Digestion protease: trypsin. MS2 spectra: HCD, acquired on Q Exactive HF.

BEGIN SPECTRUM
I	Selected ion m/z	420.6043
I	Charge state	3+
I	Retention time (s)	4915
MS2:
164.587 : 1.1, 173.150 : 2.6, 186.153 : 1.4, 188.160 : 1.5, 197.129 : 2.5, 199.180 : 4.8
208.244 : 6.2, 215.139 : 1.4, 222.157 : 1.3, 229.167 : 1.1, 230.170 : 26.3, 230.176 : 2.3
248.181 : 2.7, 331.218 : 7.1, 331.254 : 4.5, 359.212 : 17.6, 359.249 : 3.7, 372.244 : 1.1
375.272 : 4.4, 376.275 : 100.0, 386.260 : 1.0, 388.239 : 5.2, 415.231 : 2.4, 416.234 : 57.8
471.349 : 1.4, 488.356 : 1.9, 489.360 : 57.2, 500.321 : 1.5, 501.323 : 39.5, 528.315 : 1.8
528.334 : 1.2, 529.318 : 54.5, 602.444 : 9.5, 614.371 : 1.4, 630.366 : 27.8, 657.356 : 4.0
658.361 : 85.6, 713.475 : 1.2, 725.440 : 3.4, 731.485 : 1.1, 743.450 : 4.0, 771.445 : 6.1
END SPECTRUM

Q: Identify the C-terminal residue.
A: Lysine (K).

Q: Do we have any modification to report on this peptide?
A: Yes, the peptide carries a TMT 6/10/11-plex tag on the N-terminus and a TMT 6/10/11-plex tag on K7.

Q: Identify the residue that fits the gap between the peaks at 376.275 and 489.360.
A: The spacing of 113.085 matches leucine or isoleucine (L/I), whose residue mass is 113.084.

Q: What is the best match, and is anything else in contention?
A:
1) (+229.16)-EGLELLK(+229.16): 0.95

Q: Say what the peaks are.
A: y1 = 376.275, y2 = 489.360, y3 = 602.444, y4 = 731.485, b1 = 359.212, b2 = 416.234, b3 = 529.318, b4 = 658.361, b5 = 771.445, y1-NH3 = 359.249, y2-H2O = 471.349, y4-H2O = 713.475, a1 = 331.218, a2 = 388.239, a3 = 501.323, a4 = 630.366, a5 = 743.450, whole tag = 230.170